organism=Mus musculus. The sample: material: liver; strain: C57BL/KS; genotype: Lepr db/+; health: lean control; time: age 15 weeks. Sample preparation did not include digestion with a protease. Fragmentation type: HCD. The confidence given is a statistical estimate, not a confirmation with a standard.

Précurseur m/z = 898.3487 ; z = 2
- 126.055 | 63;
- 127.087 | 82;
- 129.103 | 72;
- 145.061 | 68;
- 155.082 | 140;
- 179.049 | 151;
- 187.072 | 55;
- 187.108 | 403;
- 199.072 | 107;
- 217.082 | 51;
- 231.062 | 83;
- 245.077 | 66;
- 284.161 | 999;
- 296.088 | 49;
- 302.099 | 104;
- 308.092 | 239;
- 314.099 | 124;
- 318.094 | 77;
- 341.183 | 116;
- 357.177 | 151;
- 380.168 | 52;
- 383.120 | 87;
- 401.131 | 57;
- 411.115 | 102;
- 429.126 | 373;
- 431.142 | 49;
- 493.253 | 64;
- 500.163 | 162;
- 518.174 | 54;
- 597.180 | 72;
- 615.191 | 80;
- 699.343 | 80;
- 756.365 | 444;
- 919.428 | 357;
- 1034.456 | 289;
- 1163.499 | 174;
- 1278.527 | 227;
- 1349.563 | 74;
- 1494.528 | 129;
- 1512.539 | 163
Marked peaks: 187.108 (y2 +PA) | 284.161 (y3 +P) | 341.183 (y4 +G) | 699.343 (y7 +RDS) | 756.365 (y8 +G) | 919.428 (y9 +Y) | 1034.456 (y10 +D) | 1163.499 (y11 +E) | 1278.527 (y12 +D) | 1349.563 (y13 +A) | 217.082 (b2 +ES) | 518.174 (b5 +DDA) | 1512.539 (b14) | 199.072 (b2-H2O) | 314.099 (b3-H2O) | 429.126 (b4-H2O) | 500.163 (b5-H2O) | 615.191 (b6-H2O) | 1494.528 (b14-H2O) | 127.087 (internal GP-CO) | 145.061 (internal SG) | 155.082 (internal GP) | 187.072 (internal DA) | 231.062 (internal DD) | 245.077 (internal DE) | 302.099 (internal DDA) | 318.094 (internal SDD) | 431.142 (internal DADE)
Best match: ESDDADEDYGRDSGPPA (0.99)
Modifications: none
Molecular formula: C71H102N20O35
Share of listed intensity explained: 82%
Cleavages seen: 11 of 16
Source protein: Nuclear ubiquitous casein and cyclin-dependent kinase substrate 1 (Nucks1, Q80XU3)
Organism: Mus musculus
Stretches of unproven order: E1-S2, R11-S13, P16-A17